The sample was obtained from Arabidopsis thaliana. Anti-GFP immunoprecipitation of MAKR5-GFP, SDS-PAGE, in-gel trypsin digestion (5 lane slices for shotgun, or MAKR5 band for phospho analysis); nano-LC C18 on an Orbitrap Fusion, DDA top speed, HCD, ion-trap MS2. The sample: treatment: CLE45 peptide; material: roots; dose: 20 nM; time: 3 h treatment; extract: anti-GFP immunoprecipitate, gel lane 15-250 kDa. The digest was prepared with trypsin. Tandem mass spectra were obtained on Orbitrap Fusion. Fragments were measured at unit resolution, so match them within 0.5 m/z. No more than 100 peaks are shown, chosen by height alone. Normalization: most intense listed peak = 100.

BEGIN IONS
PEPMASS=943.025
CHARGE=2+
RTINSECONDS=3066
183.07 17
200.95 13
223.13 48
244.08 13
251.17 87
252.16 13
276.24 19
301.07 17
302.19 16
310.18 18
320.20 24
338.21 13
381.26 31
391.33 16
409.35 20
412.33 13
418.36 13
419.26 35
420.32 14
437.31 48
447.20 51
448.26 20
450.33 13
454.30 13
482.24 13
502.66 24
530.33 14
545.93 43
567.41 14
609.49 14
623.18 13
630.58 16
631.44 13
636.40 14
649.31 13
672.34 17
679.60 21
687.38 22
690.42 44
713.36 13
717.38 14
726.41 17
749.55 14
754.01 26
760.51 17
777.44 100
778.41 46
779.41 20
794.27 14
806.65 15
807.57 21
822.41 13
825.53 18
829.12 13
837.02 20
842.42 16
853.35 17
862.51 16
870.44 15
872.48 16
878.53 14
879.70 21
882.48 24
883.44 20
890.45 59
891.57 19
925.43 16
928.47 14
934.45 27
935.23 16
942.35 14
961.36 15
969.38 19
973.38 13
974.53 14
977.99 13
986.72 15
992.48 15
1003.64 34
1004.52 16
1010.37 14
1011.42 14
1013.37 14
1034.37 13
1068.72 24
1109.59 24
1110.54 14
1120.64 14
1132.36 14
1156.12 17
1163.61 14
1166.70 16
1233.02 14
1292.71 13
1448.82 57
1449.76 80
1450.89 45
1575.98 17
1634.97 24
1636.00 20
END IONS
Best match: HLSVPLENLSSTLIAYK - confident
Monoisotopic mass: 1884.0357 Da
Explained intensity: 41%
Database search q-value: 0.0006
Neutral mass: 1884.035 Da
Fragment matches:
223.13  a2
251.17  b2
310.18  y2 or a3
320.20  b3-18
338.21  b3
381.26  y3
409.35  a4
419.26  b4-18
420.32  b4-18 isotope
437.31  b4
545.93  b10^2
690.42  y6-18
777.44  y7-18
778.41  y7-18 isotope
862.51  a8
872.48  b8-18
882.48  y8
890.45  b8
891.57  b8 isotope
1003.64  b9
1004.52  b9 isotope
1109.59  y10
1110.54  y10 isotope
1448.82  y13
1575.98  b15
1634.97  y15
1636.00  y15 isotope